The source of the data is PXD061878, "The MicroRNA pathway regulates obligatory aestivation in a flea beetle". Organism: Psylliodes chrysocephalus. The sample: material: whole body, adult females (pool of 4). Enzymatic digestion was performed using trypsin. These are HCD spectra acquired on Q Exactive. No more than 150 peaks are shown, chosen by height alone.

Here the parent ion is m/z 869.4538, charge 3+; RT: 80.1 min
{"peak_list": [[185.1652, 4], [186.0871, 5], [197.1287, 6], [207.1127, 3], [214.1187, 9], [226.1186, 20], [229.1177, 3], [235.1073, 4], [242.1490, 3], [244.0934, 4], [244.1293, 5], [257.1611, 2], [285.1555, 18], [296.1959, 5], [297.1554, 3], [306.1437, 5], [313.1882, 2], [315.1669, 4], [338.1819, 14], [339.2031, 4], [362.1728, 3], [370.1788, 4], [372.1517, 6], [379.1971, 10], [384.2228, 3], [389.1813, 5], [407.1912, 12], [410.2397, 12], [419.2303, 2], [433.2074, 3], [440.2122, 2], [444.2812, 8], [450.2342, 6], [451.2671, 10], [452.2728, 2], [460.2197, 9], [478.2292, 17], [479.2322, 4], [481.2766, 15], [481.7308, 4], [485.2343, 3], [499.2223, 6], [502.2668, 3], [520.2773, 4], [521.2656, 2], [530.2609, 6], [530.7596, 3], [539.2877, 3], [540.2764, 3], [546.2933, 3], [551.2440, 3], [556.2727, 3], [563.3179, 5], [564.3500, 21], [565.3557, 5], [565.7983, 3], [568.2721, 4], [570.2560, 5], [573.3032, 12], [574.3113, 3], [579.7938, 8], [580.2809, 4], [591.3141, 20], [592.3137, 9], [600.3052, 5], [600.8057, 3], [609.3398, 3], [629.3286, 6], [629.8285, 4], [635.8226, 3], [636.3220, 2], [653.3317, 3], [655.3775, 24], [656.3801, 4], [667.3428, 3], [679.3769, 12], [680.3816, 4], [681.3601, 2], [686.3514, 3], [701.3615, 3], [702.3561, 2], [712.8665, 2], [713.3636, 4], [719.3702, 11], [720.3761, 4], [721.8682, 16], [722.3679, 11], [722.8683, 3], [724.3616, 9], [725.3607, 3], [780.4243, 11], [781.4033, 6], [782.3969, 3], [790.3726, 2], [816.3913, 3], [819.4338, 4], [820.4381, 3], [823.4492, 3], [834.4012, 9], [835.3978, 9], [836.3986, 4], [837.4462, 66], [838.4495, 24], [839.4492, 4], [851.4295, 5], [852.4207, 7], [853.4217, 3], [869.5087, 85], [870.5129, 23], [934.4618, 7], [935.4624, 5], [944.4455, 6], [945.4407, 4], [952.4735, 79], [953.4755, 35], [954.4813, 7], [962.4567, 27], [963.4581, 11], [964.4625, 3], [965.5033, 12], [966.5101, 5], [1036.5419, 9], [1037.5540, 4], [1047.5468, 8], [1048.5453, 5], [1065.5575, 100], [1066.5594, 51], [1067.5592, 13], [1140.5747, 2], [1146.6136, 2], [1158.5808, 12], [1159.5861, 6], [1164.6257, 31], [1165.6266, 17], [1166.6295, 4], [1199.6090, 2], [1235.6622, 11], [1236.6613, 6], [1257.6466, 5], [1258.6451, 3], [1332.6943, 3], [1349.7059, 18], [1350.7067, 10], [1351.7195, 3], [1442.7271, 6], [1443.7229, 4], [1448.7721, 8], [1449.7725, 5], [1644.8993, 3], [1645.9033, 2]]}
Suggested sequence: ATAYALQDQPVVNAVIDGTDILYR
How sure: 99%
Next best: -
Chemical formula: C116H184N30O38
Share of listed intensity explained: 72%
Bonds covered: 19 of 23
Protein match: Dihydrolipoyllysine-residue succinyltransferase component of 2-oxoglutarate dehydrogenase complex, mitochondrial (PSYICH_LOCUS15619, A0A9P0DBL7)
Organism: Psylliodes chrysocephalus
Precursor neutral mass: 2605.340 Da
Stretches of unproven order: A1-A3, P10-V11, Y23-R24
Peak annotations: 338.1819 y2 +YR; 451.2671 y3 +L; 564.3500 y4 +I; 679.3769 y5 +D; 780.4243 y6 +T; 837.4462 y7 +G; 419.2303 y7^2+; 952.4735 y8 +D; 1065.5575 y9 +I; 1164.6257 y10 +V; 1235.6622 y11 +A; 1349.7059 y12 +N; 1448.7721 y13 +V; 1644.8993 y15 +PV; 244.1293 b3 +ATA; 407.1912 b4 +Y; 478.2292 b5 +A; 591.3141 b6 +L; 719.3702 b7 +Q; 834.4012 b8 +D; 962.4567 b9 +Q; 1158.5808 b11 +PV; 1257.6466 b12 +V; 1442.7271 b14 +NA; 819.4338 y7-H2O; 934.4618 y8-H2O; 1047.5468 y9-H2O; 1146.6136 y10-H2O; 226.1186 b3-H2O; 389.1813 b4-H2O; 460.2197 b5-H2O; 573.3032 b6-H2O; 701.3615 b7-H2O; 816.3913 b8-H2O; 944.4455 b9-H2O; 1140.5747 b11-H2O; 379.1971 a4; 450.2342 a5; 563.3179 a6; 186.0871 int NA; 197.1287 int PV; 207.1127 int AY-CO; 214.1187 int VN; 229.1177 int ID; 235.1073 int AY; 242.1490 int LQ; 244.0934 int QD; 285.1555 int VNA; 296.1959 int PVV; 306.1437 int AYA; 313.1882 int ALQ; 372.1517 int QDQ; 384.2228 int VVNA; 410.2397 int PVVN; 440.2122 int DQPV; 481.2766 int PVVNA; 485.2343 int LQDQ; 452.2728 y3 M+1; 479.2322 b5 M+1; 565.3557 y4 M+1; 574.3113 b6-H2O M+1; 592.3137 b6 M+1; 680.3816 y5 M+1; 720.3761 b7 M+1; 820.4381 y7-H2O M+1; 835.3978 b8 M+1; 836.3986 b8 M+2; 838.4495 y7 M+1; 839.4492 y7 M+2; 935.4624 y8-H2O M+1; 945.4407 b9-H2O M+1; 953.4755 y8 M+1; 954.4813 y8 M+2; 963.4581 b9 M+1; 964.4625 b9 M+2; 1048.5453 y9-H2O M+1; 1066.5594 y9 M+1; 1067.5592 y9 M+2; 1159.5861 b11 M+1; 1165.6266 y10 M+1; 1166.6295 y10 M+2; 1236.6613 y11 M+1; 1258.6451 b12 M+1; 1350.7067 y12 M+1; 1351.7195 y12 M+2; 1443.7229 b14 M+1; 1449.7725 y13 M+1; 1645.9033 y15 M+1